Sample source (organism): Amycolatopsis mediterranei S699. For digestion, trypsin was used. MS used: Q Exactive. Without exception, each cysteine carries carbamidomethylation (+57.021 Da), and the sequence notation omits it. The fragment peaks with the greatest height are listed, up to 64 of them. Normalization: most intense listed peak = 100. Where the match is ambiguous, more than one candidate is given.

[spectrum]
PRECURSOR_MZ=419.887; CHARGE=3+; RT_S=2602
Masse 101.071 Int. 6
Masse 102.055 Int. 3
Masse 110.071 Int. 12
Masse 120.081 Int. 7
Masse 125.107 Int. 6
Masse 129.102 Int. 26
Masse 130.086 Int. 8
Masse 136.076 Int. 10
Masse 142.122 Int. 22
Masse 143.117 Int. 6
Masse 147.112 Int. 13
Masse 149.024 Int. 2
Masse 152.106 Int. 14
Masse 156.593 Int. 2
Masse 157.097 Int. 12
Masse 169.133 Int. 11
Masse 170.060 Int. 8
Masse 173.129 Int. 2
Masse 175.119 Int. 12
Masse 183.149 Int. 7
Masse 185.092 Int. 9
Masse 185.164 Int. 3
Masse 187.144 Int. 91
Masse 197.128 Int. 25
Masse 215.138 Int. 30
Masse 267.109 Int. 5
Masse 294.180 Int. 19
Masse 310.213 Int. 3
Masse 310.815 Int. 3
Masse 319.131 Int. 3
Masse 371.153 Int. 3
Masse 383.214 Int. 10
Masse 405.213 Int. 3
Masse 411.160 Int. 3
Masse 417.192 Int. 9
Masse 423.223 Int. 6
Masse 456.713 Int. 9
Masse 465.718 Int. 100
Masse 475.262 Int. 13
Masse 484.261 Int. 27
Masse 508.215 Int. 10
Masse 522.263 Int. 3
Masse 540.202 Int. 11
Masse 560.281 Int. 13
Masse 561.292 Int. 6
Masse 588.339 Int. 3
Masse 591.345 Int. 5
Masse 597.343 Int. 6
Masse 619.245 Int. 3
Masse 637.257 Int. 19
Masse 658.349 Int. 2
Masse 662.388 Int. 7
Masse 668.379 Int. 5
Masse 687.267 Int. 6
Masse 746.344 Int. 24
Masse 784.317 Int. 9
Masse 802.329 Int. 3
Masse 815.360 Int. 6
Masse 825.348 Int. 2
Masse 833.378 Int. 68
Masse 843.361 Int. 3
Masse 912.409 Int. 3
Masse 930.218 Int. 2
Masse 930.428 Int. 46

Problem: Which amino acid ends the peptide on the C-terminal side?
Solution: Lysine, i.e. K.

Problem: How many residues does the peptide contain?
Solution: It contains 11 residues.

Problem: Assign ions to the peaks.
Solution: 147.11 [y1 +K], 294.18 [y2 +F], 423.22 [y3 +E], 560.28 [y4 +H], 746.34 [y6 +GE], 833.38 [y7 +S], 417.19 [y7++], 930.43 [y8 +P], 465.72 [y8++], 310.82 [y8+++], 522.26 [y9++ +L], 215.14 [b2 +LT], 129.10 [y1-H2O], 130.09 [y1-NH3], 405.21 [y3-H2O], 815.36 [y7-H2O], 456.71 [y8-H2O++], 197.13 [b2-H2O], 310.21 [b3-H2O], 187.14 [a2], 157.10 [int PS-CO], 185.09 [int PS], 267.11 [int EH], 371.15 [int PSGE], 411.16 [int SGEH], 508.22 [int PSGEH], 637.26 [int PSGEHE], 102.06 [immonium E], 110.07 [immonium H], 120.08 [immonium F]

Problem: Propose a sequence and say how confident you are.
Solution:
#1 LTLPSGEHEFK - secure
Apparently also in the isolation window: KLVSYALTAHR, charge 3, m/z 420.25; its peaks: 175.12 [y1], 383.21 [y3], 484.26 [y4], 591.35 [b5], 597.34 [y5], 662.39 [b6], 668.38 [y6]